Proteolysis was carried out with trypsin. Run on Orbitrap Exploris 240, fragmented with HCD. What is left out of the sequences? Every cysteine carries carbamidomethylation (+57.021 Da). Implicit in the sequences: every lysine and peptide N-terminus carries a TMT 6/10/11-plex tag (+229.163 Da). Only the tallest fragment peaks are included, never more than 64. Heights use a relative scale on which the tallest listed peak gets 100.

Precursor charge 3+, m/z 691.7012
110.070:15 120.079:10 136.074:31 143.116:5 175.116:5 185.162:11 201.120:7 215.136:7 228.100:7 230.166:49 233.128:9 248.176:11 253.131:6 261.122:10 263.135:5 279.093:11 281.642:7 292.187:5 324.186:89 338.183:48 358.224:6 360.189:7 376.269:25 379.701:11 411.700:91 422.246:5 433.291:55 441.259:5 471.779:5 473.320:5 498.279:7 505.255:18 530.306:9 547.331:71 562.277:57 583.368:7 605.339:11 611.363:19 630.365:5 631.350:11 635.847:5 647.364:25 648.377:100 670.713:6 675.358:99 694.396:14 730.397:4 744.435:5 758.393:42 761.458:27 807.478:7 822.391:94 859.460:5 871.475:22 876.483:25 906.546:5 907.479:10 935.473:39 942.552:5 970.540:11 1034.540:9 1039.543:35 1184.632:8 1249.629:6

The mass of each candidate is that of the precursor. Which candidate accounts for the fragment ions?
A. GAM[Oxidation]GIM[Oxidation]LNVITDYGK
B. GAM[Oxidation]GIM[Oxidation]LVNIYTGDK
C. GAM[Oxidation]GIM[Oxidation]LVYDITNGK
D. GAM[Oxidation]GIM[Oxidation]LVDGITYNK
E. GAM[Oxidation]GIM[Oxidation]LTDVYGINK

Option C. The number of matched b and y ions is 8 for A, 9 for B, 14 for C, 9 for D and 7 for E.

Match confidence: 99%
Marked peaks:
  648.377 y4
  675.358 b5
  822.391 b6
  547.331 y3
  562.277 b4
  433.291 y2
  230.166 tag ion
  758.393 b6-CH4SO
  935.473 b7
  1039.543 y7
  136.074 Imm-Y
  761.458 y5
  876.483 y6
  647.364 a5
  376.269 y1
  871.475 b7-CH4SO
  611.363 b5-CH4SO
  505.255 b3
  631.350 y4-NH3
  279.093 YD internal
  970.540 b8-CH4SO
  261.122 IM[Oxidation] internal
  907.479 a7
  233.128 IM[Oxidation]-CO internal
  1034.540 b8
  530.306 y3-NH3
  215.136 IT internal
  498.279 b4-CH4SO
  360.189 M[Oxidation]LV internal
  358.224 b2
  630.365 y4-H2O
  859.460 y6-NH3
  441.259 b3-CH4SO
  744.435 y5-NH3
  263.135 VY internal